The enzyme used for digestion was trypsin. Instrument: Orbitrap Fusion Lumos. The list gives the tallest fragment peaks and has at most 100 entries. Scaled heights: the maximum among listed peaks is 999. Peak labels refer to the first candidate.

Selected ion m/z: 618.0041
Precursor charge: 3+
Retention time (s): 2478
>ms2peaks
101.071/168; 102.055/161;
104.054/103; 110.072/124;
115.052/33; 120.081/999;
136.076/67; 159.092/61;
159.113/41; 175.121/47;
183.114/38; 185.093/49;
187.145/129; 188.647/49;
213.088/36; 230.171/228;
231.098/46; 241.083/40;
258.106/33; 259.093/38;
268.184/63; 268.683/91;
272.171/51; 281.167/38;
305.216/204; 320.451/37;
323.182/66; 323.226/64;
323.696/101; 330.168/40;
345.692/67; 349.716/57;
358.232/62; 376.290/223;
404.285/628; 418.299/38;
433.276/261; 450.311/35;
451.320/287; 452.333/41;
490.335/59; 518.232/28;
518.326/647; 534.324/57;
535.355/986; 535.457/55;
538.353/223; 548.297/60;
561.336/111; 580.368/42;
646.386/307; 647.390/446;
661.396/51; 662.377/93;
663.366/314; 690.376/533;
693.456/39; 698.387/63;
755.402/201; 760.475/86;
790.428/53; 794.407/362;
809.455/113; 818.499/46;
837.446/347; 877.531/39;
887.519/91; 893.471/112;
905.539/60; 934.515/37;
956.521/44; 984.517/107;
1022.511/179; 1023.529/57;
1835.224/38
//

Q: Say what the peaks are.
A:
451.320 → y1 +K[TMTpro]
538.353 → y2 +S
698.387 → y3 +C[Carbamidomethyl]
755.402 → y4 +G
433.276 → b1 +[TMTpro]-Q
561.336 → b2 +Q
690.376 → b3 +E
837.446 → b4 +F
984.517 → b5 +F
662.377 → a3
809.455 → a4
956.521 → a5
101.071 → Q immonium
102.055 → E immonium
120.081 → F immonium
305.216 → cleaved tag

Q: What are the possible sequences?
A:
* [TMTpro]-QQEFFLGC[Carbamidomethyl]SK[TMTpro]	almost certain, 99%

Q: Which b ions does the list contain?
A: b1, b2, b3, b4 and b5.